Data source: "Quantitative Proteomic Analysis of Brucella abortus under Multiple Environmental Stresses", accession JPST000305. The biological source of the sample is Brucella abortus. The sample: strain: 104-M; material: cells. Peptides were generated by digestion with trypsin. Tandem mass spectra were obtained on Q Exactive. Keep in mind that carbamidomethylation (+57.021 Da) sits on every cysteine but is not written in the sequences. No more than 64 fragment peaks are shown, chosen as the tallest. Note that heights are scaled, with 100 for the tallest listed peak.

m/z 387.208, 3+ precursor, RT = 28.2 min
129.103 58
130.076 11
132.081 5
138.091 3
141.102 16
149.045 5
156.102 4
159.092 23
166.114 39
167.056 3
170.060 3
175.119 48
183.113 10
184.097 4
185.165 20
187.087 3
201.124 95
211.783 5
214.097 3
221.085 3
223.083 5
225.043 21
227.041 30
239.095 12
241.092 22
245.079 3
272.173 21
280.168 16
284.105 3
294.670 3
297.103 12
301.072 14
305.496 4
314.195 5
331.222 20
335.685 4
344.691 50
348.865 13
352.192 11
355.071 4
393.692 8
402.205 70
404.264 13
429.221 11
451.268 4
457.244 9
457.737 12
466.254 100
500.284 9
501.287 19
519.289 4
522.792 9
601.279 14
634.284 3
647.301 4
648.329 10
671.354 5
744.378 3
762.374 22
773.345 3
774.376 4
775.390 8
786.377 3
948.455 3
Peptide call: DLKDEIDRR (very strong, 99%)
Elemental formula: C47H82N16O18
Explained intensity: 54%
Bond coverage: 7 of 8
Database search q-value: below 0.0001
From protein: Peptide chain release factor 2 (prfB, Q57DJ3)
Order not fixed by the main ion series: I6-D7
Annotated peaks: 166.114 y2^2+, 175.119 y1, 201.124 a2, 245.079 DE internal, 280.168 y4^2+, 314.195 y2-NH3, 331.222 y2, 335.685 y5-H2O^2+, 344.691 y5^2+, 348.865 y8^3+, 393.692 y6-NH3^2+, 402.205 y6^2+, 429.221 y3-NH3, 457.244 y7-H2O^2+, 457.737 y7-NH3^2+, 466.254 y7^2+, 522.792 y8^2+, 601.279 b5, 671.354 y5-NH3, 786.377 y6-NH3
Further peaks fit a co-eluting peptide: VLWNEDTRK/3 at m/z 387.54, with 404.264 y3, 519.289 y4, 648.329 y5, 762.374 y6, 948.455 y7